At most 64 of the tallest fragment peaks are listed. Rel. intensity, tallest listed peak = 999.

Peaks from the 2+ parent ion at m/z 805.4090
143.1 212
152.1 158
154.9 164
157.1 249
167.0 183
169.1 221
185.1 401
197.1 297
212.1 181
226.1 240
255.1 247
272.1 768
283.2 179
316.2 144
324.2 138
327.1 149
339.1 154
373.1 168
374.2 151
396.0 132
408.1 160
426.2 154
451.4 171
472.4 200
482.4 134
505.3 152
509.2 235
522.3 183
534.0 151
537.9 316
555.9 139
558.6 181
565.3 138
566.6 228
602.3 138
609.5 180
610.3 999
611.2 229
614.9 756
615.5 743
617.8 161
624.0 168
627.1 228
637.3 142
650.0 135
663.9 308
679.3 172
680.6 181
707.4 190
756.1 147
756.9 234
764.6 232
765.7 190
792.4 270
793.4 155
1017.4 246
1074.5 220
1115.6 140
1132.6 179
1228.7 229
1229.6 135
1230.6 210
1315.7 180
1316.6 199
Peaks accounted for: {"y1-H2O+": 157.1, "a2+": 169.1, "b2+": 197.1, "y2-NH3+": 255.1, "y2+": 272.1, "y10-H3PO4++": 537.9, "y9++": 558.6, "y5+": 610.3, "y5+ iso1": 611.2, "y12-H3PO4++": 614.9, "y11++": 615.5, "y12++": 663.9, "y6-H3PO4+": 679.3, "y14++": 756.1, "y7-H3PO4+": 792.4, "y7-H3PO4+ iso1": 793.4, "y9-H3PO4+": 1017.4, "y10-H3PO4+": 1074.5, "y9+": 1115.6, "y12-H3PO4+": 1228.7, "y13-H3PO4+": 1315.7}
Possible peptides:
#1 VPSPGGPQLS(+79.97)PQLPR (confidence 0.99)
Precursor mass error: +0.6 ppm | Backbone bonds with an ion: 7 of 14 | Taxon: Mus musculus | Precursor neutral mass: 1608.803 Da

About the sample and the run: Sample from Mus musculus. The spectra were recorded on Orbitrap Fusion Lumos. Fragment masses are of low resolution, good to about 0.5 m/z.